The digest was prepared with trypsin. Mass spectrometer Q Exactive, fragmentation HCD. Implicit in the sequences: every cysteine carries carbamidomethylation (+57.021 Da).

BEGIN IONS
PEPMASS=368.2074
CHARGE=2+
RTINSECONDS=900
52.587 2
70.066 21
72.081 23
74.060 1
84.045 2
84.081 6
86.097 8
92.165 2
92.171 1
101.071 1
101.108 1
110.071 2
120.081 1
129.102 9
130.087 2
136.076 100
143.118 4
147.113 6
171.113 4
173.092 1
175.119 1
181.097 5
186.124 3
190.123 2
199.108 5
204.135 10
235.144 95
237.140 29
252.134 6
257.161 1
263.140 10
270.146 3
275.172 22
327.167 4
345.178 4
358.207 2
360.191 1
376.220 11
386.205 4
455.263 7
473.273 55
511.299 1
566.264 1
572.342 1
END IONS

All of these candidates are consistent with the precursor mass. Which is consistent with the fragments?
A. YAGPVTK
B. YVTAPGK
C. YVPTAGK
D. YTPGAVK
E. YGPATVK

The answer is C, YVPTAGK.

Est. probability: 0.99
Annotated peaks:
- imm P, 70.066
- imm V, 72.081
- imm T, 74.060
- imm K-NH3, 84.081
- imm K, 101.108
- y1-H2O, 129.102
- y1-NH3, 130.087
- imm Y, 136.076
- y1, 147.113
- PT-CO internal, 171.113
- TA internal, 173.092
- PT-H2O internal, 181.097
- y2-H2O, 186.124
- PT internal, 199.108
- y2, 204.135
- a2, 235.144
- y5^2+, 237.140
- PTA-H2O internal, 252.134
- y3-H2O, 257.161
- b2, 263.140
- PTA internal, 270.146
- y3, 275.172
- PTAG internal, 327.167
- y4-H2O, 358.207
- b3, 360.191
- y4, 376.220
- y5-H2O, 455.263
- y5, 473.273
- y6, 572.342